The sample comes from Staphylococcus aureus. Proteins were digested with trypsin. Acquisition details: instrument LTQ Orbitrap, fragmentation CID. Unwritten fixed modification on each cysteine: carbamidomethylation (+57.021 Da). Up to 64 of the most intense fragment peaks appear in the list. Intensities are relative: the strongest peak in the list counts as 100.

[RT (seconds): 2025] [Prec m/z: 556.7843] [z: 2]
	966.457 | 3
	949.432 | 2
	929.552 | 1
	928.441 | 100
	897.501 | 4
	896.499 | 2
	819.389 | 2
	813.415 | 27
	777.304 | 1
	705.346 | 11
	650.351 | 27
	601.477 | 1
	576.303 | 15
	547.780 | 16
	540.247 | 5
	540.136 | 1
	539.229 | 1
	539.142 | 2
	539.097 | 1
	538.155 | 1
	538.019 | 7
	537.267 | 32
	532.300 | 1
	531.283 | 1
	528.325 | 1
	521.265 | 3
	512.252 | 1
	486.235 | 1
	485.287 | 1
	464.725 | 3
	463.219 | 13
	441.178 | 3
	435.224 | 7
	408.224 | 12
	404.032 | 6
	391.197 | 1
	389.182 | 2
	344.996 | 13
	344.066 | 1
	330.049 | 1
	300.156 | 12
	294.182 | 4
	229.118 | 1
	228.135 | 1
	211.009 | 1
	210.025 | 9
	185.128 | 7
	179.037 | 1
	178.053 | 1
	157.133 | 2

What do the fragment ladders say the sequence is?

A precursor at m/z 556.7843 with charge 2+ means a neutral mass of 1111.554 Da.

For the y series, read from the C-terminus and start from water plus a proton (19.018):
y2 294.182: +275.164 = a gap consistent with F + K
y3 408.224: +114.042 = N
y4 537.267: +129.043 = E
y5 650.351: +113.084 = L/I
y6 813.415: +163.064 = Y
y7 928.441: +115.026 = D
Spacing between the final y ion and MH+: 184.12 = a gap consistent with A + L/I

b ions, from the N-terminus, starting at a proton (1.007):
b2 185.128: +184.121 = a gap consistent with A + L/I
b3 300.156: +115.028 = D
b4 463.219: +163.063 = Y
b5 576.303: +113.084 = L/I
b6 705.346: +129.043 = E
b7 819.389: +114.043 = N
b8 966.457: +147.068 = F
Last b ion to whole peptide (MH+, less water): 128.09 = K

These singly charged ions give only part of the sequence: [gap 184.121]DYLENFK. Each L may be isoleucine.

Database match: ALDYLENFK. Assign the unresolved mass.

184.121: AL, 184.121 by calculation
The whole peptide comes to 1111.555 Da, against 1111.554 measured.

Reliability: confident, 99%
Annotation:
  294.182 y2
  408.224 y3
  537.267 y4
  650.351 y5
  813.415 y6
  928.441 y7
  464.725 y7(2+)
  521.265 y8(2+)
  185.128 b2
  300.156 b3
  463.219 b4
  576.303 b5
  705.346 b6
  819.389 b7
  966.457 b8
  391.197 y3-NH3
  949.432 b8-NH3
  157.133 a2
  435.224 a4
  547.780 p-H2O(2+)
  229.118 internal LD